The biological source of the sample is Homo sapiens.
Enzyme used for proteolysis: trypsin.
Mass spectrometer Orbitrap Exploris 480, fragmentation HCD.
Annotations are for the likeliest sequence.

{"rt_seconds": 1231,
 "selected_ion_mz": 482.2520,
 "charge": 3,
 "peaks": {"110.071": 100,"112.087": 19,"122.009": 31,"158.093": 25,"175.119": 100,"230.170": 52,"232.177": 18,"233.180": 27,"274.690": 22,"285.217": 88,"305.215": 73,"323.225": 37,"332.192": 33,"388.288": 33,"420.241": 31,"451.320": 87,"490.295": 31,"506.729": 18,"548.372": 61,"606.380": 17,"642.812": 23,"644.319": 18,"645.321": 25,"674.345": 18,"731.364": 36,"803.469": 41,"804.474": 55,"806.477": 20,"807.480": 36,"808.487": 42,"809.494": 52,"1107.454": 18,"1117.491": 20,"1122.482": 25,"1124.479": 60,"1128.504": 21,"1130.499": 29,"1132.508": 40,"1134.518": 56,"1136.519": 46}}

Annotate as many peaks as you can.
mz,ion
112.087,immonium R-NH3
274.690,y2^2
305.215,whole tag
420.241,b1
451.320,y1
548.372,y2
674.345,b3-NH3
731.364,b4-NH3

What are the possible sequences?
(tmtpro)-DRDGC(mmts)PK(tmtpro)
Posterior probability: 0.90

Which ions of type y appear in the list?
y1 and y2.